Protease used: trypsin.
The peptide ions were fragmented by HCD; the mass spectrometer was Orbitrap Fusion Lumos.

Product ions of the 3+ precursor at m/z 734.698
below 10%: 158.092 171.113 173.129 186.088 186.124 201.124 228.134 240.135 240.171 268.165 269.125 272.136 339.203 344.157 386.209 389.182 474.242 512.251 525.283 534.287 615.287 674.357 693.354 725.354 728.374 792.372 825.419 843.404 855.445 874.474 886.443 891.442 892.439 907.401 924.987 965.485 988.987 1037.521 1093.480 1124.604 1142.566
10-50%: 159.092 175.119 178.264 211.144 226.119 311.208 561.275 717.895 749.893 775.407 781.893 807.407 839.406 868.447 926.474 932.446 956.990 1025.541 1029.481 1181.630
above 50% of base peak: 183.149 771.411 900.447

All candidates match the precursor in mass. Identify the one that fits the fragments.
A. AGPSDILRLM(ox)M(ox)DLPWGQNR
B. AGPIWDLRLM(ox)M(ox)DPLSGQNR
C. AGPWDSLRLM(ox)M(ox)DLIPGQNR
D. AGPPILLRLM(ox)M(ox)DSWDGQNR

B.

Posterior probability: 99%
Fragment ions: {"y1": 175.12, "y4": 474.24, "y5": 561.28, "y6": 674.36, "y7": 771.41, "y7^2+": 386.21, "y8": 886.44, "y12^2+": 725.35, "y13^2+": 781.89, "y14^2+": 839.41, "y15^2+": 932.45, "y16^2+": 988.99, "y17^2+": 1037.52, "b3": 226.12, "b4": 339.20, "b5": 525.28, "y1-NH3": 158.09, "y2-NH3": 272.14, "y12-CH4SO^2+": 693.35, "y13-CH4SO^2+": 749.89, "y14-CH4SO^2+": 807.41, "y15-CH4SO^2+": 900.45, "y16-CH4SO^2+": 956.99, "a4": 311.21, "internal GPI": 268.17, "internal PIWD": 512.25, "immonium W": 159.09}